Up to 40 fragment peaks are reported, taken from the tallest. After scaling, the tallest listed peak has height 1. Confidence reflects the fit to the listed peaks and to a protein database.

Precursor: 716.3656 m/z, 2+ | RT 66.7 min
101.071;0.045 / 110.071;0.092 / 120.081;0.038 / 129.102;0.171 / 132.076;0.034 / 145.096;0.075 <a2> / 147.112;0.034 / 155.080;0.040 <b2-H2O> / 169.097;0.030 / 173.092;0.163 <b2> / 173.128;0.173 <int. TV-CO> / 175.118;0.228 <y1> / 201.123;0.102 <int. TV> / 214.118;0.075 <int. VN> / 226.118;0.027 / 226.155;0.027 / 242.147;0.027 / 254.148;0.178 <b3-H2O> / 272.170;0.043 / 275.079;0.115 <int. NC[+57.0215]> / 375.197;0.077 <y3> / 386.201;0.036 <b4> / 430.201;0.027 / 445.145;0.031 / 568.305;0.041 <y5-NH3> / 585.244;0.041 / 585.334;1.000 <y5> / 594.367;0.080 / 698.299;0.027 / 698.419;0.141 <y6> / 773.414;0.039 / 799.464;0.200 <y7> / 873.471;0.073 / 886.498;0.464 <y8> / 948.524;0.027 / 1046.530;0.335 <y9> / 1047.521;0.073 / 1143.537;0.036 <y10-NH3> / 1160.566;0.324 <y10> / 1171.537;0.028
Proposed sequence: ATVNC[+57.0215]STIPIAER
Confidence in the match: very strong, 99%
PTMs: carbamidomethylation on C5; Chemical formula: C59H102N18O21S; Calculated mass: 1430.7188 Da; Bonds covered: 9 of 12; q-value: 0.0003; Precursor neutral mass: 1430.717 Da; Order taken from the database: A1-T2, P9-I10, A11-E12

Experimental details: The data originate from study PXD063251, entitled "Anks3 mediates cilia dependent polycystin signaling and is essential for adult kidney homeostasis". The origin of the sample is Mus musculus. Sample details: strain: Pkd1 flox/flox; Pax8rtTA; TetOCre; material: primary kidney cell culture; extract: anti-Anks3 immunoprecipitate, 75 kDa gel band. Digestion: trypsin. Spectra were acquired on Q Exactive Plus.